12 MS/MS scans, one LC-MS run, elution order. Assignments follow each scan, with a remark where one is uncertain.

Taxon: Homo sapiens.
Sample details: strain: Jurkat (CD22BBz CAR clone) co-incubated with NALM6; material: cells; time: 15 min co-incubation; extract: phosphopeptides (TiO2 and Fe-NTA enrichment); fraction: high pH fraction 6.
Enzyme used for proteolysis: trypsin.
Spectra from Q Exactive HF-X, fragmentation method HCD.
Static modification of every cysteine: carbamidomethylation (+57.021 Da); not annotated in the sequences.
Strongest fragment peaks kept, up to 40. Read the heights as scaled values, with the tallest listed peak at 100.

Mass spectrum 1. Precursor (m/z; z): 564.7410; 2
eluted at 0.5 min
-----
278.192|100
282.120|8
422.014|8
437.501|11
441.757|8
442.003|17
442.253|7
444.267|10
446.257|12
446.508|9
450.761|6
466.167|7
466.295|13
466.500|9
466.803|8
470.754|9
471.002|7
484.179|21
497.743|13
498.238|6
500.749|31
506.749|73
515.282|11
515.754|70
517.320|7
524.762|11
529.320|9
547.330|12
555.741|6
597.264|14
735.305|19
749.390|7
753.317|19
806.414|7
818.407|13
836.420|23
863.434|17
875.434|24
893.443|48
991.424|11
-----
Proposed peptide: HGSSDISS[+79.9663]PR[+6.0201]
Match probability: 95%
Explained peaks:
mz,ion
278.192,y2
282.120,b3
466.167,b5-H2O
484.179,b5
515.754,p-H3PO4^2
547.330,y5-H3PO4
555.741,p-H2O^2
597.264,b6
749.390,y7-H3PO4
753.317,b8-H3PO4
836.420,y8-H3PO4
893.443,y9-H3PO4
991.424,y9

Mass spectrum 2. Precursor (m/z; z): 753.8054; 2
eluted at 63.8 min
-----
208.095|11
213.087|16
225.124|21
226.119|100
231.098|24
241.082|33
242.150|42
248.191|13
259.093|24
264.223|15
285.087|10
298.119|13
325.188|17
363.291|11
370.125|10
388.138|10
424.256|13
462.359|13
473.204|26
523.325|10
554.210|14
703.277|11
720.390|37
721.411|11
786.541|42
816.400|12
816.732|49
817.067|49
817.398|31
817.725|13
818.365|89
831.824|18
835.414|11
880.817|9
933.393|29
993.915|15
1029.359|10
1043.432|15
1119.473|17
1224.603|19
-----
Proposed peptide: EEEWDPEYT[+79.9663]PK[+4.0251]
Match probability: 99%
Explained peaks:
mz,ion
231.098,a2
241.082,b2-H2O
248.191,y2
259.093,b2
370.125,b3-H2O
388.138,b3
720.390,y6-H3PO4
818.365,y6
835.414,y7-H3PO4
933.393,y7
1119.473,y8

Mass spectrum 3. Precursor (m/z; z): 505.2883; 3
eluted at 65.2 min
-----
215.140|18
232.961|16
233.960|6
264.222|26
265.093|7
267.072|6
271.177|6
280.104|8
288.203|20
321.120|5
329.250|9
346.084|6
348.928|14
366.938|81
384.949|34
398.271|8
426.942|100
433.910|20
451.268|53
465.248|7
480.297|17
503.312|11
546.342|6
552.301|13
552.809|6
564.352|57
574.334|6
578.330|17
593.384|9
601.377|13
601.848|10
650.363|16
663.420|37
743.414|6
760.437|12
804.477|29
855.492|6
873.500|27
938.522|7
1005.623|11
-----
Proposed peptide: TIPVK[+4.0251]S[+79.9663]PNLSEIK[+4.0251]
Match probability: 99%
Explained peaks:
mz,ion
215.140,b2
264.222,y2
329.250,PVK[+4.0251] internal
433.910,y11^3
480.297,y4
503.312,y9-H3PO4^2
552.301,y9^2
593.384,y5
601.377,y11-H3PO4^2
650.363,y11^2
804.477,y7
873.500,y8-H3PO4
1005.623,y9-H3PO4

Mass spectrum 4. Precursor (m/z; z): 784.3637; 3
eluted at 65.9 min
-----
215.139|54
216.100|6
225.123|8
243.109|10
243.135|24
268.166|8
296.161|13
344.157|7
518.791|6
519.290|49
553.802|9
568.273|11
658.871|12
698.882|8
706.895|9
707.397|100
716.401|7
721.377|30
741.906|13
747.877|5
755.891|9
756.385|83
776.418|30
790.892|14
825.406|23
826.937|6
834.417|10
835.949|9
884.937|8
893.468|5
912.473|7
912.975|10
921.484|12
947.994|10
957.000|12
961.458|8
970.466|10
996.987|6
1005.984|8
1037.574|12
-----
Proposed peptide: ELAGNTSS[+79.9663]PPLS[+79.9663]PGR[+6.0201]PSPMQR[+6.0201]
Match probability: 98%
Explained peaks:
mz,ion
215.139,a2
216.100,NT internal
225.123,b2-H2O
243.109,AGN internal
243.135,b2
296.161,b3-H2O
344.157,AGNT internal
519.290,y9^2
553.802,y10-H3PO4^2
568.273,b6-H2O
658.871,y12-H3PO4^2
707.397,y13-H3PO4^2
721.377,y6
747.877,y13-NH3^2
756.385,y13^2
790.892,y14-H3PO4^2
834.417,y15-H3PO4^2
884.937,y16-H3PO4^2
970.466,y18-H3PO4^2
1005.984,y19-H3PO4^2
1037.574,y9

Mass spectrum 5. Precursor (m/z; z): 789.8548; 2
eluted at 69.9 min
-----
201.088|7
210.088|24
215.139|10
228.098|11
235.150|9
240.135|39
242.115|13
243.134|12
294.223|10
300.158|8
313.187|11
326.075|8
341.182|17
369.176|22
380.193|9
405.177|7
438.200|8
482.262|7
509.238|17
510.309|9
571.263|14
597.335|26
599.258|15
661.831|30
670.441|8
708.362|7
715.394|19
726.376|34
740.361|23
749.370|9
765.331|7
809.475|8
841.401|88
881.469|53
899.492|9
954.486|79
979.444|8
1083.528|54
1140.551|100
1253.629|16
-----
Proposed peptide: ASS[+79.9663]LGEIDESSELR[+6.0201]
Match probability: 80%
Lower-ranked matches: AS[+79.9663]SLGEIDESSELR[+6.0201] (confidence 20%)
The peaks do not settle the modification site.
Explained peaks (best match):
mz,ion
215.139,EI-CO internal
228.098,b3-H3PO4
243.134,EI internal
294.223,y2
300.158,LGE internal
326.075,b3
341.182,b4-H3PO4
597.335,y5
661.831,y12-H3PO4^2
708.362,y6-H2O
726.376,y6
841.401,y7
954.486,y8
1083.528,y9
1140.551,y10
1253.629,y11

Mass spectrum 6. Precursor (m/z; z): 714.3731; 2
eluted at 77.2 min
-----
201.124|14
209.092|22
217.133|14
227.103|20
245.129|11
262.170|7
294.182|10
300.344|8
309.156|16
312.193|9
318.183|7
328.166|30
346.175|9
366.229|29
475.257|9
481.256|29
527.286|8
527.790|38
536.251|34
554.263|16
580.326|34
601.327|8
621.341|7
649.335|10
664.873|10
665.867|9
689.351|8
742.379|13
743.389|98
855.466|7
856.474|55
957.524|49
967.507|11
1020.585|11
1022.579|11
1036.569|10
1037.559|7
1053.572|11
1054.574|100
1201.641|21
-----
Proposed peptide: EPFPTIYVDSQK[+4.0251]
Match probability: 99%
Explained peaks:
mz,ion
209.092,b2-H2O
217.133,PF-CO internal
227.103,b2
245.129,PF internal
262.170,y2-NH3
294.182,PTI-H2O internal
312.193,PTI internal
346.175,a3
366.229,y3
475.257,PTIY internal
481.256,y4
527.790,y9^2
554.263,b5-H2O
580.326,y5
601.327,y10^2
689.351,PTIYVD internal
743.389,y6
856.474,y7
957.524,y8
1036.569,y9-H2O
1054.574,y9
1201.641,y10

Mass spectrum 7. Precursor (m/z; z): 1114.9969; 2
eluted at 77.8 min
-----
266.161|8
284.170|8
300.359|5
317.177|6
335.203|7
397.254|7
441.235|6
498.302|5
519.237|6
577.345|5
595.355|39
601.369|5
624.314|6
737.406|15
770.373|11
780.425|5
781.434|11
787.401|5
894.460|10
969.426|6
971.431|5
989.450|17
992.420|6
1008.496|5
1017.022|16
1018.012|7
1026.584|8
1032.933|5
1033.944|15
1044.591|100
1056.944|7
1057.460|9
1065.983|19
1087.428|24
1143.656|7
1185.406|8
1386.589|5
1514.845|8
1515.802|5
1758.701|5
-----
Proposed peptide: S[+79.9663]DSDK[+4.0251]SSS[+79.9663]QVPPILQETDK[+4.0251]
Match probability: 25%
Lower-ranked matches: S[+79.9663]DSDK[+4.0251]S[+79.9663]SSQVPPILQETDK[+4.0251] (confidence 25%); S[+79.9663]DSDK[+4.0251]SS[+79.9663]SQVPPILQETDK[+4.0251] (confidence 20%)
The peaks do not settle the modification site.
Explained peaks (best match):
mz,ion
519.237,b5-H3PO4
624.314,y5
737.406,y6
1026.584,y9-H2O
1044.591,y9
1087.428,b10-H3PO4
1143.656,y10
1185.406,b10

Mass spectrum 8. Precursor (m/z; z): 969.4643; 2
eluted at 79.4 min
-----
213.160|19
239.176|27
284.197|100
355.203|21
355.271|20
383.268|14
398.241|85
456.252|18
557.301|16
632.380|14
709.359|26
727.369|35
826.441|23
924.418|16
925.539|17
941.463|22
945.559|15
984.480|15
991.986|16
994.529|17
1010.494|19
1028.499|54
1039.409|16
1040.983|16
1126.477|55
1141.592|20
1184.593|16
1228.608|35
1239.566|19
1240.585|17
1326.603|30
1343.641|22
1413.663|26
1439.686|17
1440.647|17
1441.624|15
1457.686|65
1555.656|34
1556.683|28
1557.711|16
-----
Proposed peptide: VALVNDSLSDVTS[+79.9663]TTSSR[+6.0201]
Match probability: 80%
Lower-ranked matches: VALVNDSLSDVT[+79.9663]STTSSR[+6.0201] (confidence 15%)
The peaks do not settle the modification site.
Explained peaks (best match):
mz,ion
213.160,LV internal
284.197,b3
355.203,y3
355.271,a4
383.268,b4
398.241,ALVN internal
456.252,y4
557.301,y5
727.369,y7-H3PO4
826.441,y8-H3PO4
924.418,y8
941.463,y9-H3PO4
1028.499,y10-H3PO4
1126.477,y10
1141.592,y11-H3PO4
1228.608,y12-H3PO4
1239.566,y11
1326.603,y12
1343.641,y13-H3PO4
1441.624,y13
1457.686,y14-H3PO4
1555.656,y14

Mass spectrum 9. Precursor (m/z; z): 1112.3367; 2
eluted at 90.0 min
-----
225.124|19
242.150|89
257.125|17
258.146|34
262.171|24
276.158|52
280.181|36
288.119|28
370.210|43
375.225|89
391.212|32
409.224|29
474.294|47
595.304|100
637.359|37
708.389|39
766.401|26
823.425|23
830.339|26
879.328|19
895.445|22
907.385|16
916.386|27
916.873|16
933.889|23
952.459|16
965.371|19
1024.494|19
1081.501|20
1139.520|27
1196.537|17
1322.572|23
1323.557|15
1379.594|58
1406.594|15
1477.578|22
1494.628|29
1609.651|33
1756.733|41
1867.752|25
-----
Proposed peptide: TADS[+79.9663]S[+79.9663]S[+79.9663]S[+79.9663]EDEEEYVVEK
Match probability: 75%
Lower-ranked matches: T[+79.9663]ADS[+79.9663]S[+79.9663]S[+79.9663]SEDEEEYVVEK (confidence 5%); T[+79.9663]ADS[+79.9663]S[+79.9663]SS[+79.9663]EDEEEYVVEK (confidence 5%)
The peaks do not settle the modification site.
Explained peaks (best match):
mz,ion
258.146,y2-H2O
276.158,y2
288.119,b3
375.225,y3
474.294,y4
637.359,y5
766.401,y6
895.445,y7
1024.494,y8
1139.520,y9

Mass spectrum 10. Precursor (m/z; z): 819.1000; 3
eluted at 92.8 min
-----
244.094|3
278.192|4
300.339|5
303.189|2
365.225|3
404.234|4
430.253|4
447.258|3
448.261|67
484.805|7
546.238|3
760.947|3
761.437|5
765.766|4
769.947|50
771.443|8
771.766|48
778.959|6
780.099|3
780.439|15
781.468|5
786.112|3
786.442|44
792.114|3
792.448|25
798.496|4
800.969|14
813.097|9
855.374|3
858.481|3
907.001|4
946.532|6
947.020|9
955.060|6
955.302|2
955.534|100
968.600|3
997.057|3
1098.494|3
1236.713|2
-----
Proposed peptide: R[+6.0201]TTT[+79.9663]PPDSGVLFEGLGISTR[+6.0201]PR[+6.0201]
Match probability: 90%
Explained peaks:
mz,ion
278.192,y2
365.225,b3
448.261,b4-H3PO4
484.805,y9^2
546.238,b4
781.468,y7-NH3
786.442,p-H3PO4^3
792.448,y15-NH3^2
798.496,y7
800.969,y15^2
813.097,p-H2O^3
855.374,b7
858.481,y16^2
907.001,y17^2
946.532,y18-H2O^2
947.020,y18-NH3^2
955.534,y18^2
968.600,y9
997.057,y19-H3PO4^2
1098.494,b10

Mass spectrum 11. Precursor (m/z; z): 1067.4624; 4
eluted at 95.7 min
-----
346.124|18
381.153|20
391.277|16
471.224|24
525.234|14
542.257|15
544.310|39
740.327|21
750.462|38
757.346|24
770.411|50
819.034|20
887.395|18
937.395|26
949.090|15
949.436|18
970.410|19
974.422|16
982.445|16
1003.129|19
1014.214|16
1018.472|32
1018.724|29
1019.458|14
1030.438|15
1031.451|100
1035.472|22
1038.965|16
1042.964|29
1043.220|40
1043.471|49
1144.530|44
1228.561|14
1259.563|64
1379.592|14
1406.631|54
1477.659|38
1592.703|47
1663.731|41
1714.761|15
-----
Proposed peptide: DQHHLGS[+79.9663]PSRLS[+79.9663]VGEQPDVTHDPYEFLQS[+79.9663]PEPAASAK
Match probability: 20%
Lower-ranked matches: DQHHLGS[+79.9663]PS[+79.9663]RLSVGEQPDVTHDPYEFLQS[+79.9663]PEPAASAK (confidence 15%); DQHHLGS[+79.9663]PSRLSVGEQPDVT[+79.9663]HDPYEFLQS[+79.9663]PEPAASAK (confidence 10%)
The peaks do not settle the modification site.
Explained peaks (best match):
mz,ion
381.153,b3
471.224,b9-H3PO4^2
544.310,y6
757.346,b7-H3PO4
770.411,y8
937.395,y9
1030.438,b26^3
1042.964,p-H3PO4^4
1043.220,p-H3PO4^4 M+1
1043.471,p-H3PO4^4 M+2
1592.703,b27-H2O^2
1714.761,y15

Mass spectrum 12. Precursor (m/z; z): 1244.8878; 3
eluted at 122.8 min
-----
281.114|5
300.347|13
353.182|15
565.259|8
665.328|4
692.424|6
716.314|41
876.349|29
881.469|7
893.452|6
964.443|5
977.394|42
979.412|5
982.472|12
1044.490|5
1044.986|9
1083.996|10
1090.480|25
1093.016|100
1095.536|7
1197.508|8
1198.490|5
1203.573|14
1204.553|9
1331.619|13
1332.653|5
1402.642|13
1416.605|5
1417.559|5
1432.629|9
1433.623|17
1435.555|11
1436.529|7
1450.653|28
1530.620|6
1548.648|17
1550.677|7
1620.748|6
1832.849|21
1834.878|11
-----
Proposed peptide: LGT[+79.9663]PEANGQEENDLPPGTPDAFAQLLTCPYCDR[+6.0201]
Match probability: 90%
Explained peaks:
mz,ion
353.182,PPGT internal
665.328,b7-H3PO4
716.314,y5
876.349,y6
977.394,y7
1044.490,y18^2
1044.986,y18^2 M+1
1083.996,y19-H2O^2
1090.480,y8
1093.016,y19^2
1203.573,y9
1331.619,y10
1402.642,y11
1435.555,b13
1450.653,b14-H3PO4
1530.620,b14-H2O
1548.648,b14
1620.748,y13
1832.849,y15